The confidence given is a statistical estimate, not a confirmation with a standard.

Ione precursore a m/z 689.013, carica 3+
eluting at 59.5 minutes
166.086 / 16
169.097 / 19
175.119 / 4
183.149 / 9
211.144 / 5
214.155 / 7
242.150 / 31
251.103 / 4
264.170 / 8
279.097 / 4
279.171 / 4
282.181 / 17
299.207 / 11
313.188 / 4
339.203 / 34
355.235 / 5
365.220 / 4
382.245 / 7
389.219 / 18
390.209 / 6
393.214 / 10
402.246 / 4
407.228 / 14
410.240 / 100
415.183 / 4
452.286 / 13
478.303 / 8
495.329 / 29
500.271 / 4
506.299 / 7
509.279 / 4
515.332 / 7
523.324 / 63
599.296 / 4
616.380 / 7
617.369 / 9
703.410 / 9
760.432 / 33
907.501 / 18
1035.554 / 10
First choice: LGEDLASNTEQFGSTLNIR
Confidence: firm
Mods: none
Molecular formula: C87H141N25O33
Theoretical neutral mass: 2064.0124 Da
Share of listed intensity explained: 18%
Protein: Basement membrane-specific heparan sulfate proteoglycan core protein (PSYICH_LOCUS13547, A0A9P0D2X8)
Residues: 2780-2798
Taxon: Psylliodes chrysocephalus
Observed mass: 2064.017 Da
Order taken from the database: L1-D4, L5-E10, N17-I18
Peak labels:
166.086 / 16 "?"
169.097 / 19 "?"
175.119 / 4 "y1"
183.149 / 9 "?"
211.144 / 5 "?"
214.155 / 7 "?"
242.150 / 31 "?"
251.103 / 4 "?"
264.170 / 8 "?"
279.097 / 4 "?"
279.171 / 4 "?"
282.181 / 17 "?"
299.207 / 11 "?"
313.188 / 4 "?"
339.203 / 34 "?"
355.235 / 5 "?"
365.220 / 4 "?"
382.245 / 7 "?"
389.219 / 18 "?"
390.209 / 6 "?"
393.214 / 10 "?"
402.246 / 4 "y3"
407.228 / 14 "?"
410.240 / 100 "?"
415.183 / 4 "b4"
452.286 / 13 "?"
478.303 / 8 "?"
495.329 / 29 "?"
500.271 / 4 "?"
506.299 / 7 "?"
509.279 / 4 "y9-H2O++"
515.332 / 7 "y4"
523.324 / 63 "?"
599.296 / 4 "?"
616.380 / 7 "y5"
617.369 / 9 "?"
703.410 / 9 "y6"
760.432 / 33 "y7"
907.501 / 18 "y8"
1035.554 / 10 "y9"

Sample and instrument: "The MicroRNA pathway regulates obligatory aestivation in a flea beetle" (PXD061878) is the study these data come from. Sample organism: Psylliodes chrysocephalus. The sample: material: whole body, adult females (pool of 4). Enzyme: trypsin. Tandem mass spectra were obtained on Q Exactive by means of HCD fragmentation.